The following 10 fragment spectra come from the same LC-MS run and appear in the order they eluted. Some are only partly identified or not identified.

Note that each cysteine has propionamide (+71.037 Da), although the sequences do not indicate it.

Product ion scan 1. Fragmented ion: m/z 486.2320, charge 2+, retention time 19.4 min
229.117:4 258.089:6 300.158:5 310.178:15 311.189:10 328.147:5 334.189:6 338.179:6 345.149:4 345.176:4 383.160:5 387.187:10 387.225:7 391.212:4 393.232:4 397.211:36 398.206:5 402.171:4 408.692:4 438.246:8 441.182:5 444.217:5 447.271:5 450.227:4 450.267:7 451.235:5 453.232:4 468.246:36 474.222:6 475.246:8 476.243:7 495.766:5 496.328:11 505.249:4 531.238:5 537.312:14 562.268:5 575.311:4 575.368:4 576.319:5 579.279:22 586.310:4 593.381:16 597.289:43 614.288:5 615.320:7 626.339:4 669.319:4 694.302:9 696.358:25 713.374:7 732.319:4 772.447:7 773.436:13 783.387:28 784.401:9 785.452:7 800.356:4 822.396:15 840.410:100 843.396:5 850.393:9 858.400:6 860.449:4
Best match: MGSVEASYK
Certainty: very strong
Runners-up: none in contention
Modified residues: none
Mass error: +6.6 ppm
Cleavages seen: 7 of 8
Organism: Homo sapiens
Annotated peaks:
229.117 4 int. VE
258.089 6 b3-H2O
300.158 5 int. VEA
310.178 15 y2
311.189 10 ?
328.147 5 ?
334.189 6 ?
338.179 6 ?
345.149 4 ?
345.176 4 ?
383.160 5 ?
387.187 10 int. SVEA
387.225 7 ?
391.212 4 ?
393.232 4 ?
397.211 36 y3
398.206 5 ?
402.171 4 ?
408.692 4 ?
438.246 8 ?
441.182 5 ?
444.217 5 ?
447.271 5 ?
450.227 4 ?
450.267 7 ?
451.235 5 ?
453.232 4 ?
468.246 36 y4
474.222 6 ?
475.246 8 ?
476.243 7 ?
495.766 5 ?
496.328 11 ?
505.249 4 ?
531.238 5 ?
537.312 14 ?
562.268 5 ?
575.311 4 ?
575.368 4 ?
576.319 5 ?
579.279 22 y5-H2O
586.310 4 ?
593.381 16 ?
597.289 43 y5
614.288 5 ?
615.320 7 ?
626.339 4 ?
669.319 4 ?
694.302 9 ?
696.358 25 y6
713.374 7 ?
732.319 4 ?
772.447 7 ?
773.436 13 ?
783.387 28 y7
784.401 9 ?
785.452 7 ?
800.356 4 ?
822.396 15 y8-H2O
840.410 100 y8
843.396 5 ?
850.393 9 ?
858.400 6 ?
860.449 4 ?

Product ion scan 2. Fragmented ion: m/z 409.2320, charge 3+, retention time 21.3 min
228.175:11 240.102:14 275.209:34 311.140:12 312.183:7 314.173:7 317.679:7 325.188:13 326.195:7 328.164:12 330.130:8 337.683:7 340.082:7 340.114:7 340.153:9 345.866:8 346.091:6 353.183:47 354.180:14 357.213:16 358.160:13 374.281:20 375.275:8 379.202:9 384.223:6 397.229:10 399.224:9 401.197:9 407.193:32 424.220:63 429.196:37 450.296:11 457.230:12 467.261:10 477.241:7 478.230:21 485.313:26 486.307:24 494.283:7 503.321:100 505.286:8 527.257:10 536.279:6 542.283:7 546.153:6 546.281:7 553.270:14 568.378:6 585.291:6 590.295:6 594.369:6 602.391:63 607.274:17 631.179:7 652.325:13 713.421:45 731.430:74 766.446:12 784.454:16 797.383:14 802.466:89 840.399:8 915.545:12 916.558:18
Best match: AQQ[Ammonia-loss]LAEVEVKK
Certainty: very weak
Runners-up: AQ[Ammonia-loss]QLAEVEVKK (very weak)
Annotated peaks (top candidate):
228.175 11 ?
240.102 14 ?
275.209 34 y2
311.140 12 b3
312.183 7 ?
314.173 7 int. LAE
317.679 7 ?
325.188 13 ?
326.195 7 ?
328.164 12 ?
330.130 8 ?
337.683 7 ?
340.082 7 ?
340.114 7 ?
340.153 9 int. EVE-H2O
345.866 8 ?
346.091 6 ?
353.183 47 int. QQ[Ammonia-loss]L
354.180 14 ?
357.213 16 y6-H2O++
358.160 13 int. EVE
374.281 20 y3
375.275 8 ?
379.202 9 ?
384.223 6 ?
397.229 10 ?
399.224 9 ?
401.197 9 ?
407.193 32 b4-NH3
424.220 63 b4
429.196 37 ?
450.296 11 ?
457.230 12 int. EVEV
467.261 10 ?
477.241 7 b5-H2O
478.230 21 b5-NH3
485.313 26 y4-H2O
486.307 24 ?
494.283 7 ?
503.321 100 y4
505.286 8 y9-NH3++
527.257 10 ?
536.279 6 ?
542.283 7 ?
546.153 6 ?
546.281 7 ?
553.270 14 ?
568.378 6 ?
585.291 6 ?
590.295 6 ?
594.369 6 ?
602.391 63 y5
607.274 17 b6-NH3
631.179 7 ?
652.325 13 ?
713.421 45 y6-H2O
731.430 74 y6
766.446 12 ?
784.454 16 y7-H2O
797.383 14 ?
802.466 89 y7
840.399 8 ?
915.545 12 y8
916.558 18 ?

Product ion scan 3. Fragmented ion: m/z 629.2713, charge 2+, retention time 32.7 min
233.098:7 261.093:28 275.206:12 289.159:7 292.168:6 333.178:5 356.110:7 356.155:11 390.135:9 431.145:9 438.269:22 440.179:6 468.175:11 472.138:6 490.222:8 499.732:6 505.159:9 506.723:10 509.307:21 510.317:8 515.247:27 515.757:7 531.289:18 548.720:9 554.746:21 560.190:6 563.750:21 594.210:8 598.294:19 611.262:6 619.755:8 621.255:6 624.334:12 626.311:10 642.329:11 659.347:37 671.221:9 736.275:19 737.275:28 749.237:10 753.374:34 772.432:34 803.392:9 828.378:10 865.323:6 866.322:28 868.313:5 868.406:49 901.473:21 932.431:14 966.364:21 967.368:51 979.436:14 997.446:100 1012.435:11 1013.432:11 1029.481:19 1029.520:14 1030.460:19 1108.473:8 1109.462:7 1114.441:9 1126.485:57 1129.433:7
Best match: MEEDEDAYKK
Certainty: very strong
Runners-up: none in contention
Modified residues: none
Mass error: +3.9 ppm
Cleavages seen: 8 of 9
Organism: Homo sapiens
Annotated peaks:
233.098 7 a2
261.093 28 b2
275.206 12 y2
289.159 7 ?
292.168 6 int. YK
333.178 5 ?
356.110 7 ?
356.155 11 ?
390.135 9 b3
431.145 9 ?
438.269 22 y3
440.179 6 ?
468.175 11 ?
472.138 6 ?
490.222 8 y8-H2O++
499.732 6 ?
505.159 9 b4
506.723 10 ?
509.307 21 y4
510.317 8 ?
515.247 27 ?
515.757 7 ?
531.289 18 ?
548.720 9 ?
554.746 21 y9-H2O++
560.190 6 ?
563.750 21 y9++
594.210 8 ?
598.294 19 ?
611.262 6 ?
619.755 8 ?
621.255 6 ?
624.334 12 y5
626.311 10 ?
642.329 11 ?
659.347 37 ?
671.221 9 ?
736.275 19 ?
737.275 28 ?
749.237 10 b6
753.374 34 y6
772.432 34 ?
803.392 9 ?
828.378 10 ?
865.323 6 ?
866.322 28 ?
868.313 5 ?
868.406 49 y7
901.473 21 ?
932.431 14 ?
966.364 21 ?
967.368 51 ?
979.436 14 y8-H2O
997.446 100 y8
1012.435 11 ?
1013.432 11 ?
1029.481 19 ?
1029.520 14 ?
1030.460 19 ?
1108.473 8 y9-H2O
1109.462 7 y9-NH3
1114.441 9 ?
1126.485 57 y9
1129.433 7 ?

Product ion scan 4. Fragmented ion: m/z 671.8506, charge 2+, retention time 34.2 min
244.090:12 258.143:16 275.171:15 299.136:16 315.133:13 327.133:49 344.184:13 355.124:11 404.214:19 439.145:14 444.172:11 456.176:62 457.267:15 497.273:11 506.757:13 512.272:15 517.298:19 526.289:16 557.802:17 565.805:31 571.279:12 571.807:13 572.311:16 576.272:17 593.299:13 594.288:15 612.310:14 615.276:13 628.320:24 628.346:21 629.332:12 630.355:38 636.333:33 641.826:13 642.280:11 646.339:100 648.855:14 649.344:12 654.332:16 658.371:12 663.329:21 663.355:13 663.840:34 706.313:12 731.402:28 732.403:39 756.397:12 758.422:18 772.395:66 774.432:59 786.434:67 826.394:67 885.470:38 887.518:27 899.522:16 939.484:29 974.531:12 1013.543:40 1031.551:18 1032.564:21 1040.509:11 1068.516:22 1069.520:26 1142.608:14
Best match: PEGDGLKEIEQK
Certainty: very weak
Runners-up: PEGDLGKEIEQK (very weak)
Annotated peaks (top candidate):
244.090 12 ?
258.143 16 y2-NH3
275.171 15 y2
299.136 16 ?
315.133 13 ?
327.133 49 ?
344.184 13 ?
355.124 11 ?
404.214 19 y3
439.145 14 ?
444.172 11 ?
456.176 62 b5
457.267 15 ?
497.273 11 ?
506.757 13 ?
512.272 15 ?
517.298 19 y4
526.289 16 ?
557.802 17 ?
565.805 31 ?
571.279 12 ?
571.807 13 ?
572.311 16 ?
576.272 17 ?
593.299 13 ?
594.288 15 ?
612.310 14 ?
615.276 13 ?
628.320 24 ?
628.346 21 ?
629.332 12 ?
630.355 38 ?
636.333 33 ?
641.826 13 ?
642.280 11 ?
646.339 100 y5
648.855 14 ?
649.344 12 ?
654.332 16 ?
658.371 12 ?
663.329 21 parent-NH3++
663.355 13 ?
663.840 34 ?
706.313 12 ?
731.402 28 ?
732.403 39 ?
756.397 12 ?
758.422 18 ?
772.395 66 ?
774.432 59 y6
786.434 67 ?
826.394 67 b8
885.470 38 ?
887.518 27 y7
899.522 16 ?
939.484 29 b9
974.531 12 ?
1013.543 40 ?
1031.551 18 ?
1032.564 21 ?
1040.509 11 ?
1068.516 22 b10
1069.520 26 b10 13C
1142.608 14 ?

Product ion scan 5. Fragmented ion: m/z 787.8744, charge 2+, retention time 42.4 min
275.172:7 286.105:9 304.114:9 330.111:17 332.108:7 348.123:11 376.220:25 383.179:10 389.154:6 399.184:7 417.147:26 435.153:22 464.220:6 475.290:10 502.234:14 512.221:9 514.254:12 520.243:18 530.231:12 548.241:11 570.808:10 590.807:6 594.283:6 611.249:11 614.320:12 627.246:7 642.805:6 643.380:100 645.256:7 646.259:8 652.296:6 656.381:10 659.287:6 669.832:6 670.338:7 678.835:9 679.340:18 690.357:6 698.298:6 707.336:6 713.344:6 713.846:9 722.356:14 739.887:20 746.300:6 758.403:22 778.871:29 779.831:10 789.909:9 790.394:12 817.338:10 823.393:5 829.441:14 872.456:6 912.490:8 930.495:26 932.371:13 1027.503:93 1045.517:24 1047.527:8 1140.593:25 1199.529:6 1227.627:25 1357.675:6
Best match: MSESLD[Dehydrated]TADPAVTGAK
Certainty: strong
Runners-up: none in contention
Modified residues: dehydration on D6
Mass error: +3.1 ppm
Cleavages seen: 12 of 15
Organism: Homo sapiens
Annotated peaks:
275.172 7 y3
286.105 9 int. SES-H2O
304.114 9 int. SES
330.111 17 b3-H2O
332.108 7 ?
348.123 11 b3
376.220 25 y4
383.179 10 ?
389.154 6 ?
399.184 7 ?
417.147 26 b4-H2O
435.153 22 b4
464.220 6 ?
475.290 10 y5
502.234 14 ?
512.221 9 ?
514.254 12 y11++
520.243 18 a5
530.231 12 b5-H2O
548.241 11 b5
570.808 10 y12++
590.807 6 ?
594.283 6 ?
611.249 11 ?
614.320 12 y13++
627.246 7 b6-H2O
642.805 6 ?
643.380 100 y7
645.256 7 b6
646.259 8 ?
652.296 6 ?
656.381 10 ?
659.287 6 ?
669.832 6 y14-H2O++
670.338 7 y14-H2O++ 13C
678.835 9 y14++
679.340 18 ?
690.357 6 ?
698.298 6 ?
707.336 6 ?
713.344 6 y15-H2O++
713.846 9 y15-NH3++
722.356 14 y15++
739.887 20 ?
746.300 6 b7
758.403 22 y8
778.871 29 parent-H2O++
779.831 10 ?
789.909 9 ?
790.394 12 ?
817.338 10 b8
823.393 5 ?
829.441 14 y9
872.456 6 ?
912.490 8 y10-H2O
930.495 26 y10
932.371 13 b9
1027.503 93 y11
1045.517 24 ?
1047.527 8 ?
1140.593 25 y12
1199.529 6 b12
1227.627 25 y13
1357.675 6 ?

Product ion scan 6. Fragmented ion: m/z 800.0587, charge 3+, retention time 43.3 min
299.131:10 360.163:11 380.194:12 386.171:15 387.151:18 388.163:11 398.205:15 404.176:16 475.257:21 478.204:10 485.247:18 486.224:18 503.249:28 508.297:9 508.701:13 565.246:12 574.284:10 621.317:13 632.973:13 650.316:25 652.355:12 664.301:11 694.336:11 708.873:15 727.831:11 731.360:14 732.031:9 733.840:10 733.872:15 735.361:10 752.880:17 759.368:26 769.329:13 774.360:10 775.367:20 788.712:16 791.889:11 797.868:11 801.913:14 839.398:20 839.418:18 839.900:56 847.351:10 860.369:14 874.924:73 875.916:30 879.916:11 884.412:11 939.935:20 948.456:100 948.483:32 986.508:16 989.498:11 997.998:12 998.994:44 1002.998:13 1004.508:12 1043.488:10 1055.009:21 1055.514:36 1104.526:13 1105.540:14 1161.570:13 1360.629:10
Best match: STTNVFACSDRPTVIYSSNHK
Certainty: strong
Runners-up: none in contention
Modified residues: only the fixed ones
Mass error: +6.7 ppm
Cleavages seen: 8 of 20
Organism: Homo sapiens
Annotated peaks:
299.131 10 ?
360.163 11 ?
380.194 12 ?
386.171 15 b4-H2O
387.151 18 b4-NH3
388.163 11 ?
398.205 15 ?
404.176 16 b4
475.257 21 ?
478.204 10 ?
485.247 18 y4
486.224 18 b5-NH3
503.249 28 b5
508.297 9 ?
508.701 13 ?
565.246 12 ?
574.284 10 ?
621.317 13 ?
632.973 13 ?
650.316 25 b6
652.355 12 ?
664.301 11 ?
694.336 11 ?
708.873 15 y12++
727.831 11 ?
731.360 14 ?
732.031 9 ?
733.840 10 ?
733.872 15 ?
735.361 10 ?
752.880 17 ?
759.368 26 ?
769.329 13 ?
774.360 10 ?
775.367 20 ?
788.712 16 ?
791.889 11 ?
797.868 11 ?
801.913 14 ?
839.398 20 y14++
839.418 18 ?
839.900 56 ?
847.351 10 ?
860.369 14 ?
874.924 73 y15++
875.916 30 ?
879.916 11 ?
884.412 11 ?
939.935 20 y16-NH3++
948.456 100 y16++
948.483 32 ?
986.508 16 ?
989.498 11 y17-NH3++
997.998 12 y17++
998.994 44 ?
1002.998 13 ?
1004.508 12 ?
1043.488 10 ?
1055.009 21 y18++
1055.514 36 y18++ 13C
1104.526 13 ?
1105.540 14 y19++
1161.570 13 ?
1360.629 10 ?

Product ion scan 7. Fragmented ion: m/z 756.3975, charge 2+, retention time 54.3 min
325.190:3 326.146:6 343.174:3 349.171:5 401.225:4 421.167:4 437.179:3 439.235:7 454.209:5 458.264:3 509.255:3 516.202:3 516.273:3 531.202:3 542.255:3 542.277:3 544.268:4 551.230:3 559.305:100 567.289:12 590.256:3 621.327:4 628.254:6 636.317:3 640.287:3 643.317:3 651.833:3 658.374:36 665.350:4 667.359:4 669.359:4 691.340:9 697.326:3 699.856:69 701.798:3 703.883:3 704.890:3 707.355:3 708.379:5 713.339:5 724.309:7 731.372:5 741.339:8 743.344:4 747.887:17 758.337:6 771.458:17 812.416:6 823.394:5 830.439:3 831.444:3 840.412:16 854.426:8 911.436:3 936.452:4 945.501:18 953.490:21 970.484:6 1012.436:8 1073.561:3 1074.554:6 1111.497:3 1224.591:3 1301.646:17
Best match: LPGGNQCIVPICR
Certainty: very strong
Runners-up: none in contention
Modified residues: only the fixed ones
Mass error: +3.7 ppm
Cleavages seen: 9 of 12
Annotated peaks:
325.190 3 b4
326.146 6 int. PGGN
343.174 3 ?
349.171 5 y2
401.225 4 ?
421.167 4 ?
437.179 3 ?
439.235 7 b5
454.209 5 int. PGGNQ
458.264 3 ?
509.255 3 ?
516.202 3 ?
516.273 3 ?
531.202 3 ?
542.255 3 ?
542.277 3 y4-NH3
544.268 4 ?
551.230 3 ?
559.305 100 y4
567.289 12 b6
590.256 3 ?
621.327 4 ?
628.254 6 int. PGGNQC
636.317 3 ?
640.287 3 ?
643.317 3 ?
651.833 3 ?
658.374 36 y5
665.350 4 ?
667.359 4 ?
669.359 4 ?
691.340 9 y12-NH3++
697.326 3 ?
699.856 69 y12++
701.798 3 ?
703.883 3 ?
704.890 3 ?
707.355 3 ?
708.379 5 ?
713.339 5 a7
724.309 7 b7-NH3
731.372 5 ?
741.339 8 b7
743.344 4 ?
747.887 17 parent-NH3++
758.337 6 ?
771.458 17 y6
812.416 6 ?
823.394 5 ?
830.439 3 ?
831.444 3 ?
840.412 16 ?
854.426 8 b8
911.436 3 ?
936.452 4 b9-NH3
945.501 18 y7
953.490 21 b9
970.484 6 ?
1012.436 8 ?
1073.561 3 y8
1074.554 6 ?
1111.497 3 ?
1224.591 3 ?
1301.646 17 y11

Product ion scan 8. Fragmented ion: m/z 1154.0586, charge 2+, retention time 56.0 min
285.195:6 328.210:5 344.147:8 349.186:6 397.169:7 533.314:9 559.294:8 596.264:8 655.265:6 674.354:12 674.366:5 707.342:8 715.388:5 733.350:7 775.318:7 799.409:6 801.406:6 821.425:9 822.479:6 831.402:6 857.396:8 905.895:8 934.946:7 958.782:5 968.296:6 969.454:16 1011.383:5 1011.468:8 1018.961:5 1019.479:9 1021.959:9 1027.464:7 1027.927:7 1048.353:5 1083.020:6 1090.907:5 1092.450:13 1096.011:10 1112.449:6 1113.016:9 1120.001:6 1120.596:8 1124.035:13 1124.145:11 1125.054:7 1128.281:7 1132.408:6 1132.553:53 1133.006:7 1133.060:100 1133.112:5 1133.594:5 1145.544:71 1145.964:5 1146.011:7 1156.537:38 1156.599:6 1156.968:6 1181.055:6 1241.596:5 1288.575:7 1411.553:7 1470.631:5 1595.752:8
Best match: RLTGFHETSNIN[Deamidated]DFSAGVANR
Certainty: very weak
Runners-up: RLTGFHETSN[Deamidated]INDFSAGVANR (very weak)
Annotated peaks (top candidate):
285.195 6 ?
328.210 5 ?
344.147 8 ?
349.186 6 ?
397.169 7 ?
533.314 9 ?
559.294 8 ?
596.264 8 ?
655.265 6 ?
674.354 12 y7
674.366 5 ?
707.342 8 ?
715.388 5 ?
733.350 7 ?
775.318 7 ?
799.409 6 ?
801.406 6 ?
821.425 9 y8
822.479 6 ?
831.402 6 ?
857.396 8 ?
905.895 8 ?
934.946 7 ?
958.782 5 ?
968.296 6 ?
969.454 16 ?
1011.383 5 ?
1011.468 8 ?
1018.961 5 ?
1019.479 9 y19++
1021.959 9 ?
1027.464 7 ?
1027.927 7 ?
1048.353 5 ?
1083.020 6 ?
1090.907 5 ?
1092.450 13 ?
1096.011 10 ?
1112.449 6 ?
1113.016 9 ?
1120.001 6 ?
1120.596 8 ?
1124.035 13 ?
1124.145 11 ?
1125.054 7 ?
1128.281 7 ?
1132.408 6 ?
1132.553 53 ?
1133.006 7 ?
1133.060 100 ?
1133.112 5 ?
1133.594 5 ?
1145.544 71 parent-NH3++
1145.964 5 ?
1146.011 7 ?
1156.537 38 ?
1156.599 6 ?
1156.968 6 ?
1181.055 6 ?
1241.596 5 ?
1288.575 7 ?
1411.553 7 ?
1470.631 5 ?
1595.752 8 y15

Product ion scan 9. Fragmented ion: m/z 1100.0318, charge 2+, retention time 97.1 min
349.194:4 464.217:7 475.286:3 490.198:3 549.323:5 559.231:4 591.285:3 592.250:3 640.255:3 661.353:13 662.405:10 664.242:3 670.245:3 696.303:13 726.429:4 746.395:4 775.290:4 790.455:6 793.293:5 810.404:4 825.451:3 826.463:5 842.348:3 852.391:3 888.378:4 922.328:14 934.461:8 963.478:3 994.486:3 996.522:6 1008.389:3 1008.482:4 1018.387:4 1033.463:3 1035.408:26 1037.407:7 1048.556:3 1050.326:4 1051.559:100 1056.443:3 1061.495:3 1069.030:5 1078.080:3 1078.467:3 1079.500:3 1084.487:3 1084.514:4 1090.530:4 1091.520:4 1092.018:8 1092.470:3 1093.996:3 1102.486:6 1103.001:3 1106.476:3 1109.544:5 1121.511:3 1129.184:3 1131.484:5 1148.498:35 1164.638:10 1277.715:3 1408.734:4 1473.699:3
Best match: IM[Oxidation]DNCEELIPEYLNFIR
Certainty: very strong
Runners-up: none in contention
Modified residues: oxidation on M2
Mass error: +4.7 ppm
Cleavages seen: 9 of 16
Annotated peaks:
349.194 4 ?
464.217 7 ?
475.286 3 ?
490.198 3 b4
549.323 5 y4
559.231 4 ?
591.285 3 ?
592.250 3 ?
640.255 3 ?
661.353 13 ?
662.405 10 y5
664.242 3 b5
670.245 3 ?
696.303 13 ?
726.429 4 ?
746.395 4 ?
775.290 4 b6-H2O
790.455 6 ?
793.293 5 b6
810.404 4 ?
825.451 3 y6
826.463 5 ?
842.348 3 ?
852.391 3 ?
888.378 4 ?
922.328 14 b7
934.461 8 ?
963.478 3 ?
994.486 3 ?
996.522 6 ?
1008.389 3 ?
1008.482 4 ?
1018.387 4 b8-NH3
1033.463 3 ?
1035.408 26 b8
1037.407 7 ?
1048.556 3 ?
1050.326 4 ?
1051.559 100 y8
1056.443 3 ?
1061.495 3 ?
1069.030 5 ?
1078.080 3 ?
1078.467 3 ?
1079.500 3 ?
1084.487 3 ?
1084.514 4 ?
1090.530 4 ?
1091.520 4 parent-NH3++
1092.018 8 parent-NH3++ 13C
1092.470 3 ?
1093.996 3 ?
1102.486 6 ?
1103.001 3 ?
1106.476 3 ?
1109.544 5 ?
1121.511 3 ?
1129.184 3 ?
1131.484 5 b9-NH3
1148.498 35 b9
1164.638 10 y9
1277.715 3 y10
1408.734 4 ?
1473.699 3 ?

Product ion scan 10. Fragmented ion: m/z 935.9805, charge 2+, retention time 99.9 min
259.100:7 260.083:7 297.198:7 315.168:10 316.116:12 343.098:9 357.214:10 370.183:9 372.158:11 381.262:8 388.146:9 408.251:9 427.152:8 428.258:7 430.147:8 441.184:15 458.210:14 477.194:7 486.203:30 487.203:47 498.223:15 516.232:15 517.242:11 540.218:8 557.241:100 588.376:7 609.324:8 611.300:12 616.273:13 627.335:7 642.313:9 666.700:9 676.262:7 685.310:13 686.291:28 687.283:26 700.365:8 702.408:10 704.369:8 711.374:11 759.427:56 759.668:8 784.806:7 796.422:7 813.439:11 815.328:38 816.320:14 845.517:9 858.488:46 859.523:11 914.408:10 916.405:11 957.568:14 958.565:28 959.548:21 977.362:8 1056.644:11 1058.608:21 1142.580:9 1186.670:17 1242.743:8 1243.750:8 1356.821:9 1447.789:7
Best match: M[Oxidation]Q[Ammonia-loss]INAEEVVVGDLVEVK
Certainty: weak
Runners-up: M[Oxidation]QIN[Ammonia-loss]AEEVVVGDLVEVK (very weak)
Annotated peaks (top candidate):
259.100 7 ?
260.083 7 ?
297.198 7 ?
315.168 10 ?
316.116 12 ?
343.098 9 ?
357.214 10 y3-H2O
370.183 9 ?
372.158 11 b3
381.262 8 ?
388.146 9 ?
408.251 9 ?
427.152 8 ?
428.258 7 ?
430.147 8 ?
441.184 15 ?
458.210 14 a4
477.194 7 ?
486.203 30 b4
487.203 47 ?
498.223 15 ?
516.232 15 ?
517.242 11 ?
540.218 8 b5-NH3
557.241 100 b5
588.376 7 ?
609.324 8 ?
611.300 12 ?
616.273 13 ?
627.335 7 ?
642.313 9 ?
666.700 9 ?
676.262 7 ?
685.310 13 ?
686.291 28 b6
687.283 26 ?
700.365 8 ?
702.408 10 y6
704.369 8 ?
711.374 11 ?
759.427 56 y7
759.668 8 ?
784.806 7 ?
796.422 7 ?
813.439 11 ?
815.328 38 b7
816.320 14 ?
845.517 9 ?
858.488 46 y8
859.523 11 ?
914.408 10 b8
916.405 11 ?
957.568 14 y9
958.565 28 ?
959.548 21 ?
977.362 8 ?
1056.644 11 y10
1058.608 21 ?
1142.580 9 ?
1186.670 17 ?
1242.743 8 ?
1243.750 8 ?
1356.821 9 ?
1447.789 7 ?

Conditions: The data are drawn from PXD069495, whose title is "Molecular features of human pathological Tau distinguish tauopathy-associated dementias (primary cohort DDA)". The sample material stems from Homo sapiens. Recorded for this sample: material: cerebral cortex; clinical group: Alzheimer disease; extract: sarkosyl-insoluble fraction. The protease used was trypsin. Which instrument? timsTOF Pro.